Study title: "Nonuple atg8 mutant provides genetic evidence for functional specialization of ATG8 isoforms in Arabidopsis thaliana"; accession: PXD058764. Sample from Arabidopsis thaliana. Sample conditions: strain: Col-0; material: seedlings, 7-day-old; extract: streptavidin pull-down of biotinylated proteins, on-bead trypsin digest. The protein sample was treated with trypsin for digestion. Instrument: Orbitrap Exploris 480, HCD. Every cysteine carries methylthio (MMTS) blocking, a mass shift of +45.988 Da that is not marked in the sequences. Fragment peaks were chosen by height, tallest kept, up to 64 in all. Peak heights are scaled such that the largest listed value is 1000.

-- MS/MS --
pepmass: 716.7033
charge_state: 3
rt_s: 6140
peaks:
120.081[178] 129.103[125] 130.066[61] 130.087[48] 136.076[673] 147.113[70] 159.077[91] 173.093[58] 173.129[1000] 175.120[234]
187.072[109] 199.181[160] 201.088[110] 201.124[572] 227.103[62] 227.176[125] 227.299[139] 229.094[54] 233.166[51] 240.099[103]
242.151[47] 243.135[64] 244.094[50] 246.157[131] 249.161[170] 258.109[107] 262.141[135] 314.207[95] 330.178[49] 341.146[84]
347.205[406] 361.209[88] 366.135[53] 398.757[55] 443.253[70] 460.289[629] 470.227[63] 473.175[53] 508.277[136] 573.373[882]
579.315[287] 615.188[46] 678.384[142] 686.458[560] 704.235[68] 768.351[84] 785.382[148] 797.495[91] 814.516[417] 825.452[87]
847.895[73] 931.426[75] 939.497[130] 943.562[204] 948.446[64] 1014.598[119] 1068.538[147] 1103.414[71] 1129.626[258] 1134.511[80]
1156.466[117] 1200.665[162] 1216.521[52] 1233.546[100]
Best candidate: SLIENNNYADAEQLLLTAR (99%)
Chemical formula: C92H150N26O33 | Mass error: +1.0 ppm | Share of listed intensity explained: 74% | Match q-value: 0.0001 | Measured neutral mass: 2147.088 Da | Specificity: one end was not made by the enzyme | Order taken from the database: S1-L2
Annotation:
136.076 → Y immonium
159.077 → int(AD-CO)
173.093 → int(TA)
173.129 → a2
175.120 → y1
187.072 → int(AD)
199.181 → int(LI-CO)
201.088 → int(AE)
201.124 → b2
227.176 → int(LI)
229.094 → int(NN)
240.099 → int(EQ-H2O)
242.151 → int(QL)
243.135 → int(IE)
244.094 → int(EN)
246.157 → y2
258.109 → int(EQ)
314.207 → b3
330.178 → y3-NH3
347.205 → y3
398.757 → y7-H2O++
443.253 → b4
460.289 → y4
573.373 → y5
686.458 → y6
768.351 → b7-NH3
785.382 → b7
797.495 → y7-NH3
814.516 → y7
931.426 → b8-NH3
943.562 → y8
948.446 → b8
1014.598 → y9
1129.626 → y10
1134.511 → b10
1200.665 → y11